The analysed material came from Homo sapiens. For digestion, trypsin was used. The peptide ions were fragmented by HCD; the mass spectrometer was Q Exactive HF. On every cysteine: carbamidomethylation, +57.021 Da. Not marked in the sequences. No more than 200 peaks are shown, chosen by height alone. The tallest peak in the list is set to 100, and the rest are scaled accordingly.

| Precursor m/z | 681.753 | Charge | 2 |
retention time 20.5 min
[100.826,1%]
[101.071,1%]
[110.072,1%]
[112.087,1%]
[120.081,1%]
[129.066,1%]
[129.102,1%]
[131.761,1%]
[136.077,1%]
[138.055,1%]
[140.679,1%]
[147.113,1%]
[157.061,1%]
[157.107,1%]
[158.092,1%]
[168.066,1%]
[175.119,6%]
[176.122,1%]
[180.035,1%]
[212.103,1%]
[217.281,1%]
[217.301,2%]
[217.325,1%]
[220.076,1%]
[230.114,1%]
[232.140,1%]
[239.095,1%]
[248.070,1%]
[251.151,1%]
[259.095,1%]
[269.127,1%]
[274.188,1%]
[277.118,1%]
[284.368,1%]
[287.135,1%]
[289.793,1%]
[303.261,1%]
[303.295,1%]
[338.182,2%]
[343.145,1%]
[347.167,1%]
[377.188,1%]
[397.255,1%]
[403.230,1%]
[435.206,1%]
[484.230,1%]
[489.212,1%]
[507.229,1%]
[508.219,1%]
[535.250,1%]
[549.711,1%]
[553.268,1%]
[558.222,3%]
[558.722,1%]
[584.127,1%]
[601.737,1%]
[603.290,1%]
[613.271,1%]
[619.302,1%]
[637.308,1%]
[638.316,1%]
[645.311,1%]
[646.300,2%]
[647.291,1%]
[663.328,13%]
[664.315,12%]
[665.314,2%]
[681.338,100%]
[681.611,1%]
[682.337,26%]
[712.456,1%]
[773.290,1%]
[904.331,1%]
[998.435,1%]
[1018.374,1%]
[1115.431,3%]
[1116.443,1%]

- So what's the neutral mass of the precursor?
  M = (m/z − 1.00728) × 2 = 1361.491 Da.

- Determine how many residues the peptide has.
  Number of residues: 11.

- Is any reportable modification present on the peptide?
  None to report.

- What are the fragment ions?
  175.119: y1, 558.222: y9++, 1115.431: y9, 232.140: y2, 220.076: a2, 558.722: y9++ iso1, 176.122: y1 iso1, 158.092: y1-NH3, 1116.443: y9 iso1, 1018.374: y8, 773.290: y6, 110.072: imm(H), 904.331: y7, 484.230: y4, 248.070: b2, 613.271: y5, 549.711: y9-NH3++, 601.737: y10++, 347.167: y3, 112.087: imm(R-NH3), 343.145: int(PNM), 157.107: y1-H2O

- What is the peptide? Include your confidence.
  CSPNMCEHDGR
Confidence: firm, 99%

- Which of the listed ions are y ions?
  y1, y2, y3, y4, y5, y6, y7, y8, y9 and y10.

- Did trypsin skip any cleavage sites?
  It has none.

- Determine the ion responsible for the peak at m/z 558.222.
  Assignment for m/z 558.222: y9++, i.e. the last 9 residues (PNMCEHDGR), charge 2+.